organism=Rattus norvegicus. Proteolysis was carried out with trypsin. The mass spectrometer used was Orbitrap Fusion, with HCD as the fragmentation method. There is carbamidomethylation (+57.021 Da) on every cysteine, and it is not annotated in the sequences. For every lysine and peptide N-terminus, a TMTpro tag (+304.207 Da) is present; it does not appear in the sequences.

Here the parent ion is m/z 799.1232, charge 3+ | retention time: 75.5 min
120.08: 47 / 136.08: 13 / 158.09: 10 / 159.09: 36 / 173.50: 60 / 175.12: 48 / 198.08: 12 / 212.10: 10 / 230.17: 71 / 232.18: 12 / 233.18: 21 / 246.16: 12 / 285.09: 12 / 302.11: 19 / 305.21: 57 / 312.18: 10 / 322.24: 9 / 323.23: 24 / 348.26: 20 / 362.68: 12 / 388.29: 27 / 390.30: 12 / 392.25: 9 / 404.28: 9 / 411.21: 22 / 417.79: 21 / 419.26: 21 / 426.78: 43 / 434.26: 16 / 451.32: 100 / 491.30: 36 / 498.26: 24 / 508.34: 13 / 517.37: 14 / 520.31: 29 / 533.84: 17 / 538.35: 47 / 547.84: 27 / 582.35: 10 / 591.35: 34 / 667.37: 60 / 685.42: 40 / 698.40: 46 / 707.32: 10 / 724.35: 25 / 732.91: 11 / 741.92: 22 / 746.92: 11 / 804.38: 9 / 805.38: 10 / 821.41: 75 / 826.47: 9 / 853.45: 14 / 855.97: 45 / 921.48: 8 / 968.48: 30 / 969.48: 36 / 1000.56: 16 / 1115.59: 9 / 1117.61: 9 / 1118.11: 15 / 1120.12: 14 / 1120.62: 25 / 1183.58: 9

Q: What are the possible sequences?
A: KDEISVDSLDFSK
Reliability: 0.99
Could also be: none close

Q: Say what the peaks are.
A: 451.32 y1, 538.35 y2, 685.42 y3, 1000.56 y6, 1115.59 y7, 426.78 b2++, 491.30 b3++, 547.84 b4++, 591.35 b5++, 698.40 b7++, 741.92 b8++, 855.97 b10++, 821.41 y12-NH3++, 582.35 b5-H2O++, 732.91 b8-H2O++, 120.08 Imm-F, 305.21 cleaved tag

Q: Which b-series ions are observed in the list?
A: b2, b3, b4, b5, b7, b8 and b10.

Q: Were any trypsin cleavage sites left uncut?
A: 1 altogether: after K1.